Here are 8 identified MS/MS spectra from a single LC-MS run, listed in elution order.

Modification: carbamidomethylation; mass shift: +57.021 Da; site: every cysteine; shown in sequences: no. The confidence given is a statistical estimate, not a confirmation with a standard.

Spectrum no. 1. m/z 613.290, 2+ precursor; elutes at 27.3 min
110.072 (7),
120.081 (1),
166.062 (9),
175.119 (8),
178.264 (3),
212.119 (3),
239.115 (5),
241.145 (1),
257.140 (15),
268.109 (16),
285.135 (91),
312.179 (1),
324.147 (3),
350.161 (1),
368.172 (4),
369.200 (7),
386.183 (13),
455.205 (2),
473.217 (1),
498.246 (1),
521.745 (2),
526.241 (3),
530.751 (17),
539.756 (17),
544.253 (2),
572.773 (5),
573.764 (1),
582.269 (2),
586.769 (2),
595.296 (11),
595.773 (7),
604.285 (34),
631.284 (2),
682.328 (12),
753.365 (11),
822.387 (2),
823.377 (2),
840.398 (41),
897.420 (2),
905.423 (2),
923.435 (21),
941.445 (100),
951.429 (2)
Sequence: FHTSASPEGHR [99%]
Protein: Chaperone protein HtpG (htpG, Q2JZH2)
Ion assignments: y(1) at 175.119, y(2) at 312.179, y(3) at 369.200, y(4) at 498.246, y(5) at 595.296, y(6) at 682.328, y(7) at 753.365, y(8) at 840.398, y(9) at 941.445, y(10)^2+ at 539.756, b(2) at 285.135, b(3) at 386.183, b(4) at 473.217, b(5) at 544.253, b(6) at 631.284, y(8)-H2O at 822.387, y(8)-NH3 at 823.377, y(9)-H2O at 923.435, y(10)-H2O^2+ at 530.751, b(3)-H2O at 368.172, b(4)-H2O at 455.205, a(2) at 257.140, precursor-H2O^2+ at 604.285, internal-HT at 239.115, immonium H at 110.072, immonium F at 120.081

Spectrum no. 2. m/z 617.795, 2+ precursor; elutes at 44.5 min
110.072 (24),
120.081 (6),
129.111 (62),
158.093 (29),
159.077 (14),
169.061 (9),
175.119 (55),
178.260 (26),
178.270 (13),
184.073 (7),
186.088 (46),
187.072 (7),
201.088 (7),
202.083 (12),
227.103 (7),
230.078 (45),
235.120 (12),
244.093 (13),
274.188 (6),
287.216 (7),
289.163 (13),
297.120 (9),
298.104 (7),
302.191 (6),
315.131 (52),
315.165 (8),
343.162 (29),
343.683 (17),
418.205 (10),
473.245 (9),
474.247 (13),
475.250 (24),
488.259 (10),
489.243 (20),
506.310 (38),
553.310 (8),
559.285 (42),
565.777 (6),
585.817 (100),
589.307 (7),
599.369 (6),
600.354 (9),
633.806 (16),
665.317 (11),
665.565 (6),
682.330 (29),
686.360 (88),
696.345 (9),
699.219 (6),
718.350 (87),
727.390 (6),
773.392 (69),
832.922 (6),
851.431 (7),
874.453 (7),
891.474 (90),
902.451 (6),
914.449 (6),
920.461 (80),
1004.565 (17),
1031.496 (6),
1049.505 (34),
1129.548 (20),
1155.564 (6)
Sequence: NAEFSPTGQQR [99%]
Protein: cytochrome-c oxidase (RHE_PD00296, Q8KLH7)
Ion assignments: y(1) at 175.119, y(4) at 488.259, y(5) at 589.307, y(6) at 686.360, y(6)^2+ at 343.683, y(7) at 773.392, y(8) at 920.461, y(9) at 1049.505, b(2) at 186.088, b(3) at 315.131, y(8)-H2O at 902.451, y(9)-H2O at 1031.496, b(2)-NH3 at 169.061, b(3)-H2O at 297.120, b(3)-NH3 at 298.104, a(2) at 158.093, internal-SPTG at 343.162, immonium F at 120.081

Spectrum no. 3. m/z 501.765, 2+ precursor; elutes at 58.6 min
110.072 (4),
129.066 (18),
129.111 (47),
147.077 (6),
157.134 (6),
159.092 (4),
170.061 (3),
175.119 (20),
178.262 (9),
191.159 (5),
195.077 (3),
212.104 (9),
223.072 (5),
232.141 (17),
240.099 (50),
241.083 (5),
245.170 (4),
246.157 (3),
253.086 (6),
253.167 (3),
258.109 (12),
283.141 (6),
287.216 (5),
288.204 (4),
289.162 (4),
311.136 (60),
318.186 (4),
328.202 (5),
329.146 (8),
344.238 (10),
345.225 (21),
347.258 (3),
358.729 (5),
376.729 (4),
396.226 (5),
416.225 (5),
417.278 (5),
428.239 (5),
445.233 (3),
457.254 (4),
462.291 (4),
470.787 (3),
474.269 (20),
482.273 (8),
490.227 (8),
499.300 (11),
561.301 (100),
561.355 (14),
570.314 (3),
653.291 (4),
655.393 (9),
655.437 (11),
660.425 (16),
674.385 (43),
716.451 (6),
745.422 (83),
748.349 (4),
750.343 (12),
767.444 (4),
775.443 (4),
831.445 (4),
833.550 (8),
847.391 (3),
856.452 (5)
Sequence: EQALSEIGR [99%]
Protein: Blue-light-activated histidine kinase (cheRf, Q2JZL7)
Ion assignments: y(1) at 175.119, y(2) at 232.141, y(3) at 345.225, y(4) at 474.269, y(5) at 561.301, y(6) at 674.385, y(7) at 745.422, b(2) at 258.109, b(3) at 329.146, y(3)-NH3 at 328.202, y(8)-NH3 at 856.452, y(8)-H2O^2+ at 428.239, b(2)-H2O at 240.099, b(2)-NH3 at 241.083, b(3)-H2O at 311.136

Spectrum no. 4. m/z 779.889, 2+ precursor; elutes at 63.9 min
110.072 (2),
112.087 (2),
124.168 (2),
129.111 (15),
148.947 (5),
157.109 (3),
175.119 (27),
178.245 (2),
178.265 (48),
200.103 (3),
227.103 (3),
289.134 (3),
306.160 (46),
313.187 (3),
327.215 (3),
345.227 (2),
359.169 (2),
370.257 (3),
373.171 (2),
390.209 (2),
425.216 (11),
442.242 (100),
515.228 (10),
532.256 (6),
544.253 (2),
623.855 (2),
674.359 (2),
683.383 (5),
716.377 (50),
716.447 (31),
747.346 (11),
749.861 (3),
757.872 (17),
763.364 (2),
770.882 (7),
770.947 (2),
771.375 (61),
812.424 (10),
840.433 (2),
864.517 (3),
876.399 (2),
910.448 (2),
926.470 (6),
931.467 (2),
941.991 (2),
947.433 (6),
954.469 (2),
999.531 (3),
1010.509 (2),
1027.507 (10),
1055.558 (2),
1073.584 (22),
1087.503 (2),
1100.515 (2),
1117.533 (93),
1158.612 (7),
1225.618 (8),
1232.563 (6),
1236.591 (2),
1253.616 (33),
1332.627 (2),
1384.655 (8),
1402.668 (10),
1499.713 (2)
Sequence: RAVDGLAENTPEMR [99%]
Protein: Hypothetical conserved protein (RHE_CH03343, Q2K4Y0)
Ion assignments: y(1) at 175.119, y(2) at 306.160, y(4) at 532.256, y(6) at 747.346, y(7) at 876.399, y(8) at 947.433, y(10) at 1117.533, y(11) at 1232.563, y(13) at 1402.668, b(3) at 327.215, b(4) at 442.242, b(7) at 683.383, b(8) at 812.424, b(9) at 926.470, b(12) at 1253.616, b(13) at 1384.655, y(1)-H2O at 157.109, y(2)-NH3 at 289.134, y(4)-NH3 at 515.228, y(10)-NH3 at 1100.515, b(4)-NH3 at 425.216, b(12)-NH3 at 1236.591, a(12) at 1225.618, precursor-H2O^2+ at 770.882, precursor-NH3^2+ at 771.375, internal-PE at 227.103, immonium R-NH3 at 112.087

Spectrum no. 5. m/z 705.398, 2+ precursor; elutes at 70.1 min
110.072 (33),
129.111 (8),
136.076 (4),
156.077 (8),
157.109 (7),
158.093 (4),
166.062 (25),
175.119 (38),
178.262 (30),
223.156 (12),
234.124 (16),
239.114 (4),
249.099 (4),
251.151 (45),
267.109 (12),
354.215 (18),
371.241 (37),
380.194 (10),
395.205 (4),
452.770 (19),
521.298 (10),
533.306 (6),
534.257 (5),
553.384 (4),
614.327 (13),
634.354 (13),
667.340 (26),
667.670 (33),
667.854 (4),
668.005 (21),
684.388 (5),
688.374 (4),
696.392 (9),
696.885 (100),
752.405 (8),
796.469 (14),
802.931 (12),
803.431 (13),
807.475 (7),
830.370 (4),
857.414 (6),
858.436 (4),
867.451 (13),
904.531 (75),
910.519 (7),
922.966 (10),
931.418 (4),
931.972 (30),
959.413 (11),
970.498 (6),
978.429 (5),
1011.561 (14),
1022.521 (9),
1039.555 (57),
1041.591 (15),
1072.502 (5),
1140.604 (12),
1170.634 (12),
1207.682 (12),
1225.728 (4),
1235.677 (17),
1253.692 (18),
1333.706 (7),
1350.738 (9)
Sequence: RLGIINENEPVR [99%]
Protein: Phosphoribosylaminoimidazole-succinocarboxamide synthase (purC-1, A0AAN1BFX8)
Ion assignments: y(1) at 175.119, y(3) at 371.241, y(5) at 614.327, y(7) at 857.414, y(8) at 970.498, y(10) at 1140.604, y(11) at 1253.692, b(5) at 553.384, b(7) at 796.469, b(8) at 910.519, b(9) at 1039.555, b(11) at 1235.677, y(1)-H2O at 157.109, y(1)-NH3 at 158.093, y(3)-NH3 at 354.215, b(9)-NH3 at 1022.521, a(9) at 1011.561, a(11) at 1207.682, precursor-H2O^2+ at 696.392, precursor-NH3^2+ at 696.885

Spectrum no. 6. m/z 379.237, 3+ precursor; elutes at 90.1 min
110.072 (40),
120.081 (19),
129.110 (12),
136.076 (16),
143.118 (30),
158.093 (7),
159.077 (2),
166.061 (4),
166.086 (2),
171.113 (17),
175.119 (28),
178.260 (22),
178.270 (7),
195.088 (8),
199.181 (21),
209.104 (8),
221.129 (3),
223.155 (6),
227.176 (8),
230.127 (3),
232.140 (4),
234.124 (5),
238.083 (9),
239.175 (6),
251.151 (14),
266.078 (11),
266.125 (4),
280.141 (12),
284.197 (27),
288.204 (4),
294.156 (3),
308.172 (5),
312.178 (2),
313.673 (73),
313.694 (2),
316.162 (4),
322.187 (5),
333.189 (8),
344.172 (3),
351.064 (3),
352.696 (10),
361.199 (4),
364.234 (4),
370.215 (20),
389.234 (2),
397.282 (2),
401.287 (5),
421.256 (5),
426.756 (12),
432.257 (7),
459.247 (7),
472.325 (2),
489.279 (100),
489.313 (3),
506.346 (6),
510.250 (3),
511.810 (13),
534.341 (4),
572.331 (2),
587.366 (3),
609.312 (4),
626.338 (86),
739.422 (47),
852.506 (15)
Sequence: LGIILHGVTGR [99%]
Protein: Oxidoreductase protein (RHE_CH00080, Q2KE30)
Ion assignments: y(1) at 175.119, y(2) at 232.140, y(3) at 333.189, y(4) at 432.257, y(5) at 489.279, y(6) at 626.338, y(6)^2+ at 313.673, y(7) at 739.422, y(7)^2+ at 370.215, y(8) at 852.506, y(8)^2+ at 426.756, y(10)^2+ at 511.810, b(2) at 171.113, b(3) at 284.197, b(4) at 397.282, y(1)-NH3 at 158.093, y(3)-NH3 at 316.162, y(6)-NH3 at 609.312, a(2) at 143.118, internal-TG at 159.077, internal-HG at 195.088, internal-II-CO at 199.181, internal-LH-CO at 223.155, internal-II at 227.176, internal-LH at 251.151, internal-HGV at 294.156, internal-LHG at 308.172, internal-ILH at 364.234, internal-ILHG at 421.256, immonium H at 110.072

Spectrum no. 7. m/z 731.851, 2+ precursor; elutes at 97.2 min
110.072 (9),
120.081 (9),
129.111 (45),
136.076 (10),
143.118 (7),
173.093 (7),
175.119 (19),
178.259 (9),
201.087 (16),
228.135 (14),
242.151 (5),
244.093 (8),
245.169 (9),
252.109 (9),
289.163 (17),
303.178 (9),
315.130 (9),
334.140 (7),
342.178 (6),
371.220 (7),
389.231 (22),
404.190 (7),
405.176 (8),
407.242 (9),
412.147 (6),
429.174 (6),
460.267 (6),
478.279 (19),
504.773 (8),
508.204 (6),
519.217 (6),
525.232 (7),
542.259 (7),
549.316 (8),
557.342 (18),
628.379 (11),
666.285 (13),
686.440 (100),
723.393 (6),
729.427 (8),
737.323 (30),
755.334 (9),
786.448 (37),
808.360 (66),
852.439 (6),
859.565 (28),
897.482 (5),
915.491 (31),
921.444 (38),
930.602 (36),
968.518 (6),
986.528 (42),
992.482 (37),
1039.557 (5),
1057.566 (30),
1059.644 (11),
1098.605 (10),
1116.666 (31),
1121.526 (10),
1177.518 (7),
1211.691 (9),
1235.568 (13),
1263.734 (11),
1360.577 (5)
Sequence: LNNEAIAAFDDNR [99%]
Protein: HTH-type transcriptional regulator TtuA (RHE_CH00800, Q2KC25)
Ion assignments: y(1) at 175.119, y(2) at 289.163, y(3) at 404.190, y(4) at 519.217, y(5) at 666.285, y(6) at 737.323, y(7) at 808.360, y(8) at 921.444, y(9) at 992.482, y(10) at 1121.526, y(11) at 1235.568, b(2) at 228.135, b(3) at 342.178, b(5) at 542.259, b(5)-NH3 at 525.232, internal-NEA at 315.130, internal-AFD at 334.140, internal-AAFD at 405.176, internal-NNEA at 429.174, immonium F at 120.081

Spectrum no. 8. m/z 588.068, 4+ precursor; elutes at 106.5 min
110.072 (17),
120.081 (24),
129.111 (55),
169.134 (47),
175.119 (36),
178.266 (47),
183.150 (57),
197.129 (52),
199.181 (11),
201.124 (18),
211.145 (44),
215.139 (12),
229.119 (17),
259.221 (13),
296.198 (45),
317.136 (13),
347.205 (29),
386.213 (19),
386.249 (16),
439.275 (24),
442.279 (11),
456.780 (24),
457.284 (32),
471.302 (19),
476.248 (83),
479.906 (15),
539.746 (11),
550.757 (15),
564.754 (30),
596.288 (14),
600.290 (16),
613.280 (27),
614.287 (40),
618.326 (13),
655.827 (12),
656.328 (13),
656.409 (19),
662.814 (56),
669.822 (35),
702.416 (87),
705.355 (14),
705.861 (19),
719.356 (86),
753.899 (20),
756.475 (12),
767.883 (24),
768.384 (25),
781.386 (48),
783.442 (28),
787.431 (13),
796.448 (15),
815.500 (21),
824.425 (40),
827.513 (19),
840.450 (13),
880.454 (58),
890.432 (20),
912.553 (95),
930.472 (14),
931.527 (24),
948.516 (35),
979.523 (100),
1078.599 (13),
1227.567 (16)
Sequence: LPPSVHGHGDHGFVPILIETAR [90%]
Protein: Nucleoside-diphosphate-sugar epimerase dehydratase protein (RHE_CH02628, Q2K6Y6)
Ion assignments: y(1) at 175.119, y(3) at 347.205, y(4) at 476.248, y(6) at 702.416, y(7) at 815.500, y(8) at 912.553, y(8)^2+ at 456.780, b(2) at 211.145, b(12)^2+ at 596.288, b(13)^2+ at 669.822, b(14)^2+ at 719.356, b(14)^3+ at 479.906, b(15)^2+ at 767.883, b(16)^2+ at 824.425, a(2) at 183.150, internal-FVPI at 457.284, immonium H at 110.072, immonium F at 120.081, b(15)^2+ M+1 at 768.384

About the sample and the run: Sample organism: Rhizobium etli CFN 42. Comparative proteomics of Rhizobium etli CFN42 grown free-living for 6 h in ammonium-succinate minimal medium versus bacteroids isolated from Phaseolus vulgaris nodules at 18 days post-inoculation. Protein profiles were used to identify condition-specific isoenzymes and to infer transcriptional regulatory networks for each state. Sample details: strain: CFN42; material: free-living cells; setting: free-living culture; time: 6 h growth; medium: minimal medium with ammonium chloride and succinate. Digested with trypsin. Spectra from LTQ, fragmentation method HCD.